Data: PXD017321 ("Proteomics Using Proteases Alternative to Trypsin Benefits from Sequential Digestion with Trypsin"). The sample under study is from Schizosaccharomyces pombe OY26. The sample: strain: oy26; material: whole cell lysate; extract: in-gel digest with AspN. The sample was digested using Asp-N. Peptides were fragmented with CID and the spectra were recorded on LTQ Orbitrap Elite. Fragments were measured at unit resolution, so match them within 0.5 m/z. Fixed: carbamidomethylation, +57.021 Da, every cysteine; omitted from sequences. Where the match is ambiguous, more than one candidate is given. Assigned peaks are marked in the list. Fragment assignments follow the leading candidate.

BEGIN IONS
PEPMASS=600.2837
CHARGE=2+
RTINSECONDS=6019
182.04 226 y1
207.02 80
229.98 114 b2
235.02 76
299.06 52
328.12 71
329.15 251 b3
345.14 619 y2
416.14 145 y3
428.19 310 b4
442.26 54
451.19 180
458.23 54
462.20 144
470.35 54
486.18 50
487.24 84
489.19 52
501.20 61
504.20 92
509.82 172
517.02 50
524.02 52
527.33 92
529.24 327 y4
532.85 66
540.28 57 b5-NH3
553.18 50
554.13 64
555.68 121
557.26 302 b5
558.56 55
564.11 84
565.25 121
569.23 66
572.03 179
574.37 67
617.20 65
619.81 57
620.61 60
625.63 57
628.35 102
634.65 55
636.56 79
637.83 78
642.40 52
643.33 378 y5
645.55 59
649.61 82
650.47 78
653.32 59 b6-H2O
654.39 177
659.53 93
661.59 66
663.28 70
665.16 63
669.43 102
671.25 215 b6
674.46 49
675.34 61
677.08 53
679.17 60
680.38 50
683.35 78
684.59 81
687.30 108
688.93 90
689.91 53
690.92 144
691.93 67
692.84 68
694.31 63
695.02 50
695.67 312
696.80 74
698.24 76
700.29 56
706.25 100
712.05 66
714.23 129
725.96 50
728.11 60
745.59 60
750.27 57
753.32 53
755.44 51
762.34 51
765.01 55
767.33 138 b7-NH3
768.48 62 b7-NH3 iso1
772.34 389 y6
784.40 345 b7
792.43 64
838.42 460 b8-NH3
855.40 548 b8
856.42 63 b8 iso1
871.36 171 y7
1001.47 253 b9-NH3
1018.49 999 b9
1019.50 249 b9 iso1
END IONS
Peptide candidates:
- DNVVENLAYY (prob. 99%)
Modifications: none
Elemental formula: C54H78N12O19
Theoretical neutral mass: 1198.5506 Da
Precursor error: +1.9 ppm
Intensity explained: 52%
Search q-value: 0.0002
Source protein: Probable lysophospholipase 3 (plb3, O13857)
Position in protein: 217-226
Measured neutral mass: 1198.553 Da
Stretches of unproven order: D1-N2